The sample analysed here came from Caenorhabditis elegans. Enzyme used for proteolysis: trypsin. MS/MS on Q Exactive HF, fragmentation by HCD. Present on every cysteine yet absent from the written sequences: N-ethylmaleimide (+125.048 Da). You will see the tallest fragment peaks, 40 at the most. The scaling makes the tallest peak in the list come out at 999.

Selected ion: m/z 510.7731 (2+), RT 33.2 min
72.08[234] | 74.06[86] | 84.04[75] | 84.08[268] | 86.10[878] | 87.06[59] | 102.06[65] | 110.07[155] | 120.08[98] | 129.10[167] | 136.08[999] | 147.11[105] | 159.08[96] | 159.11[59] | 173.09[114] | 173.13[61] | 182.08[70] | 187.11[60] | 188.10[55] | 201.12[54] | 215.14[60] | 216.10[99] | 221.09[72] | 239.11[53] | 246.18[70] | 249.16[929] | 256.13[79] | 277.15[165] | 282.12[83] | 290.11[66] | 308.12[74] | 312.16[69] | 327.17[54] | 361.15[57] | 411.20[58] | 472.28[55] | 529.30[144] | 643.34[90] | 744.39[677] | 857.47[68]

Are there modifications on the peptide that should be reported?
No, nothing to report.

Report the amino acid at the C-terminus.
The residue is lysine (K).

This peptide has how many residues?
Its length is 9 residues.

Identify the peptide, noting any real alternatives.
YITNGPEVK
Confidence in the match: 99%

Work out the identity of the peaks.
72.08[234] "V immonium" | 74.06[86] "T immonium" | 84.04[75] "E-18 immonium" | 84.08[268] "K-17 immonium" | 86.10[878] "L/I immonium" | 87.06[59] "N immonium" | 102.06[65] "E immonium" | 110.07[155] "?" | 120.08[98] "?" | 129.10[167] "y1-18" | 136.08[999] "Y immonium" | 147.11[105] "y1" | 159.08[96] "?" | 159.11[59] "?" | 173.09[114] "?" | 173.13[61] "?" | 182.08[70] "?" | 187.11[60] "?" | 188.10[55] "internal TN-28" | 201.12[54] "?" | 215.14[60] "internal IT" | 216.10[99] "internal TN" | 221.09[72] "?" | 239.11[53] "?" | 246.18[70] "y2" | 249.16[929] "a2" | 256.13[79] "?" | 277.15[165] "b2" | 282.12[83] "?" | 290.11[66] "?" | 308.12[74] "?" | 312.16[69] "?" | 327.17[54] "?" | 361.15[57] "?" | 411.20[58] "?" | 472.28[55] "y4" | 529.30[144] "y5" | 643.34[90] "y6" | 744.39[677] "y7" | 857.47[68] "y8"

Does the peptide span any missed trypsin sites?
No, none.

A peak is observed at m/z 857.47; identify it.
Ion y8 is the peak at m/z 857.47: the last 8 residues (ITNGPEVK), charge 1+.